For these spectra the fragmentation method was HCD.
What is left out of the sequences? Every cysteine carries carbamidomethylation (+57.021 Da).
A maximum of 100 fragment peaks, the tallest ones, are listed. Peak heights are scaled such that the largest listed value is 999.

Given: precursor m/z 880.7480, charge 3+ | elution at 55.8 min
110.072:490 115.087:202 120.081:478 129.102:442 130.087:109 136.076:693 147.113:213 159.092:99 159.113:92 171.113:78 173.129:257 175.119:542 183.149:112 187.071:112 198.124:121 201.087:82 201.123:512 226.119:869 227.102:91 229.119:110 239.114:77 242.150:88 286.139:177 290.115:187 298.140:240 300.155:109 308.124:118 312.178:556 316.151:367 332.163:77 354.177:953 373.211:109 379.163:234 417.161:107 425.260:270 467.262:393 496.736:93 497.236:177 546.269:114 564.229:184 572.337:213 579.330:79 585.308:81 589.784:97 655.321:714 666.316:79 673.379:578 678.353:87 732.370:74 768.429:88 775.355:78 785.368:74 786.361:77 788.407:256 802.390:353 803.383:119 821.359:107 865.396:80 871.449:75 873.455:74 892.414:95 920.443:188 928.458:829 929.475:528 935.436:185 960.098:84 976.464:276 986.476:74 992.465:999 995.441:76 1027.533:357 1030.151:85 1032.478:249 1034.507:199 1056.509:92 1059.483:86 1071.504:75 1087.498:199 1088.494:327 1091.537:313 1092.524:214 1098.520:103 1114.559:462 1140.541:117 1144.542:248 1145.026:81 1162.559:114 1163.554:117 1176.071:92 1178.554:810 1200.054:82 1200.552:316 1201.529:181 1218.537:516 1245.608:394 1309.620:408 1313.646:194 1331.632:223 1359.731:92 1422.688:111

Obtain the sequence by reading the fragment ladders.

In neutral form, the 3+ precursor at m/z 880.7480 has a mass of 2639.222 Da.

y ladder (C-terminus first), start = water + proton (19.018):
y1 175.119: +156.101 = R
y2 312.178: +137.059 = H
y3 425.260: +113.082 = L/I
y4 572.337: +147.077 = F
y5 673.379: +101.042 = T
y6 788.407: +115.028 = D
y7 935.436: +147.029 = M(+15.99)
y8 992.465: +57.029 = G
y9 1091.537: +99.072 = V
y10 1178.554: +87.017 = S
y12 1422.688: +244.134 = tentatively F + P, or L/I + M, order unknown
Subtracting the last y ion from MH+: 1217.54 = a stretch that the mass alone does not identify

b ladder from the N-terminus, baseline proton = 1.007:
b2 226.119: +225.112 = tentatively P + Q, order unknown
b3 354.177: +128.058 = Q
b4 467.262: +113.085 = L/I
b6 655.321: +188.059 = tentatively G + M, order unknown
b7 802.390: +147.069 = F
b9 1032.478: +230.088 = tentatively E + T, order unknown
b11 1218.537: +186.059 = tentatively A + D, or E + G, order unknown
b12 1331.632: +113.095 = L/I

b 1331.632 plus y 1178.554 differs from the neutral mass plus two protons by 131.05 = M

These steps get as far as <gap 225.112>QL<gap 188.059>F<gap 230.088><gap 186.059>LMSVGM(+15.99)DTFLHR, leaving the gaps open. Mass does not tell L from I, so L stands for either.

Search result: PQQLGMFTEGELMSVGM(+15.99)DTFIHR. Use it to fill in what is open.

PQ weighs 225.111, for the gap of 225.112.
GM weighs 188.062, for the gap of 188.059.
TE weighs 230.090, for the gap of 230.088.
GE weighs 186.064, for the gap of 186.059.
Its calculated mass is 2639.218 Da, and the precursor gives 2639.222.

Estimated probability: 99%
Fragment annotation: Imm-H at 110.072 | Imm-F at 120.081 | LG internal at 171.113 | y1 at 175.119 | EG internal at 187.071 | a2 at 198.124 | b2 at 226.119 | QL internal at 242.150 | GEL internal at 300.155 | y2 at 312.178 | LMS internal at 332.163 | b3 at 354.177 | TEGE internal at 417.161 | y3 at 425.260 | b4 at 467.262 | y8^2 at 496.736 | y9^2 at 546.269 | y4 at 572.337 | y10^2 at 589.784 | b6 at 655.321 | y5 at 673.379 | b7-17 at 785.368 | y6 at 788.407 | b7 at 802.390 | y7-64 at 871.449 | y7 at 935.436 | y8 at 992.465 | y9-64 at 1027.533 | b9 at 1032.478 | b10-18 at 1071.504 | y19^2 at 1087.498 | y9 at 1091.537 | y10-64 at 1114.559 | y10 at 1178.554 | b11-18 at 1200.552 | b11-17 at 1201.529 | b11 at 1218.537 | y11-64 at 1245.608 | y11 at 1309.620 | b12 at 1331.632 | y12 at 1422.688